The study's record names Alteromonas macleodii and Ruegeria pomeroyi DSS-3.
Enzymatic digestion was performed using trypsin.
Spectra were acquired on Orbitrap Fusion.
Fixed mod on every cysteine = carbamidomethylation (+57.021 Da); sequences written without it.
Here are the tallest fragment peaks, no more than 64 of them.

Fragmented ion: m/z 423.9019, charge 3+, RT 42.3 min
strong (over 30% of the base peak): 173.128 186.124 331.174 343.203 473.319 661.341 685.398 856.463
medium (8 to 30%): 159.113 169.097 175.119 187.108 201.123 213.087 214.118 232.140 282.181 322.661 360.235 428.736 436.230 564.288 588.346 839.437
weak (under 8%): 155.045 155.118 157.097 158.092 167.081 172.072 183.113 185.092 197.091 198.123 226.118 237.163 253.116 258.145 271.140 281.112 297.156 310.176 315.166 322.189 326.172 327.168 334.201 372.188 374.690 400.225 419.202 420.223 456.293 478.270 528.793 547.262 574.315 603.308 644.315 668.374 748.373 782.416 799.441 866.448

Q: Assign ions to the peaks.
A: 175.119 y1; 232.140 y2; 360.235 y3; 473.319 y4; 237.163 y4^2+; 588.346 y5; 685.398 y6; 343.203 y6^2+; 799.441 y7; 400.225 y7^2+; 856.463 y8; 428.736 y8^2+; 478.270 y9^2+; 528.793 y10^2+; 214.118 b2; 315.166 b3; 158.092 y1-NH3; 456.293 y4-NH3; 668.374 y6-NH3; 334.201 y6-H2O^2+; 782.416 y7-NH3; 839.437 y8-NH3; 420.223 y8-NH3^2+; 197.091 b2-NH3; 297.156 b3-H2O; 186.124 a2; 157.097 internal-VG; 172.072 internal-GN; 173.128 internal-VT-CO; 183.113 internal-VT-H2O; 185.092 internal-PD-CO; 201.123 internal-VT; 213.087 internal-PD; 258.145 internal-TVG; 271.140 internal-VGN; 326.172 internal-PDI; 372.188 internal-TVGN

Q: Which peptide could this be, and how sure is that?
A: NVTVGNPDIKGR
Confidence: confident

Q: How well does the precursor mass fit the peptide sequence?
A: Since the calculated m/z is 423.9018, the error works out to +0.1 ppm.

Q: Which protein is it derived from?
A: ATP-dependent zinc metalloprotease FtsH (ftsH, Q5LNU8, Ruegeria pomeroyi), residues 320 to 331.